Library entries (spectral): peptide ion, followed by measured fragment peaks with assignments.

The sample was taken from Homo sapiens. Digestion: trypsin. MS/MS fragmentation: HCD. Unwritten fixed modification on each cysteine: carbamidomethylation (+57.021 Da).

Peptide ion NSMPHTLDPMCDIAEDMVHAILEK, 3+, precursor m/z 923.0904
104.053/165 imm(M),
110.072/107 imm(H),
120.081/101,
129.102/148 y1-H2O,
130.086/84 y1-NH3,
133.043/94 imm(C(cam)),
147.112/157 y1,
159.091/85,
175.119/138,
201.124/61,
202.082/127 b2,
225.123/166,
235.119/161,
243.133/158,
258.145/122 y2-H2O,
276.065/134,
276.154/91 y2,
282.180/210,
300.155/1000 int DIA,
300.190/70,
322.187/108 int HAI,
333.123/95 b3,
360.222/86,
385.244/72,
389.238/134 y3,
413.238/325,
480.259/81,
485.251/199,
504.158/142 int DPMC,
544.282/116,
564.274/149 int PHTLD,
567.299/121,
573.360/110 y5,
602.296/64,
612.282/90,
614.291/178,
628.320/68 y11²⁺,
682.316/73,
685.331/153,
700.278/73 b12²⁺,
710.419/185 y6,
781.370/111 b7,
798.407/132,
809.488/72 y7,
867.403/65,
879.375/66 b8-NH3,
896.390/272 b8,
913.436/129,
936.432/108 y16²⁺,
1042.475/119,
1055.561/125 y9,
1067.416/112,
1124.476/119 b10,
1171.531/156,
1184.598/156 y10,
1187.660/79,
1188.668/176,
1189.656/68,
1255.639/279 y11,
1300.568/158,
1399.542/102 b12,
1431.620/166,
1432.611/187,
1433.582/97
Match probability: 0.99